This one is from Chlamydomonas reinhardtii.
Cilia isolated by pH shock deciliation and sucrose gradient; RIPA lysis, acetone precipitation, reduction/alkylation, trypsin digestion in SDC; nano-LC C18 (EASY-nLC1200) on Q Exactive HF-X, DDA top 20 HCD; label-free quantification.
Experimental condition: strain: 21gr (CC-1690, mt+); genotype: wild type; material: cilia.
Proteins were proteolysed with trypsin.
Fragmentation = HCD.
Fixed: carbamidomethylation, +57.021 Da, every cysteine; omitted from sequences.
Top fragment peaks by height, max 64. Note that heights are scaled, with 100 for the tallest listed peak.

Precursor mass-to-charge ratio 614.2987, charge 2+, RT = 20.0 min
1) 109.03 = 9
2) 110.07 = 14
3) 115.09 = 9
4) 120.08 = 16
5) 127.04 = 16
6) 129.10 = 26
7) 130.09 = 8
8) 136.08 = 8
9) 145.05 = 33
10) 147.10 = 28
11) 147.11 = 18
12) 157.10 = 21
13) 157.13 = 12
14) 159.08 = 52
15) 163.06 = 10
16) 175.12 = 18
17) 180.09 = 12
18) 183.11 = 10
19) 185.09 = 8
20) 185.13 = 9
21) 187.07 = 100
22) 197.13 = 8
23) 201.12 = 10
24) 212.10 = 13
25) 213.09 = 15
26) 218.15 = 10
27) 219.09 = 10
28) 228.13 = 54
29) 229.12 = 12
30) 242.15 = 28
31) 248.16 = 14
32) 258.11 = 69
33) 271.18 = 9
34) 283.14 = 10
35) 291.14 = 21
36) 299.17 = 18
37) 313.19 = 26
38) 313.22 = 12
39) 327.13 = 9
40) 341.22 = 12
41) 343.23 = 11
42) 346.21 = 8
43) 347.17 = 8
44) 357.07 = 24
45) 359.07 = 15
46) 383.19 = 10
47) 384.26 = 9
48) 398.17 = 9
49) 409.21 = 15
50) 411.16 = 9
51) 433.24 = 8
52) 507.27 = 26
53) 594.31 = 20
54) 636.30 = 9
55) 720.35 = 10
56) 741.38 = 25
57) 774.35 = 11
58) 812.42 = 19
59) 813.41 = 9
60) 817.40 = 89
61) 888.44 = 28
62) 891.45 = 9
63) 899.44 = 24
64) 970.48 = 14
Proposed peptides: {"DAAASAFSTTSAK": 0.99}
Mods: none
Molecular formula: C51H82N14O21
Calculated mass: 1226.5779 Da
Source protein: Polycystin cation channel PKD1/PKD2 domain-containing protein (CHLRE_12g539650v5, A0A2K3D706)
Species: Chlamydomonas reinhardtii
Fragment ions:
120.08 imm. F
129.10 y1-H2O
130.09 y1-NH3
147.11 y1
159.08 a2
187.07 b2
201.12 y2-NH3
218.15 y2
258.11 b3
398.17 b5-H2O
507.27 y5
594.31 y6
741.38 y7
812.42 y8
899.44 y9
970.48 y10
Likely also present: VGALAPSEASAGAK/2 at m/z 614.83, with b2 157.10, b3 228.13, b4 341.22, y4 346.21, y5 433.24, y8 720.35, y9 817.40, y10 888.44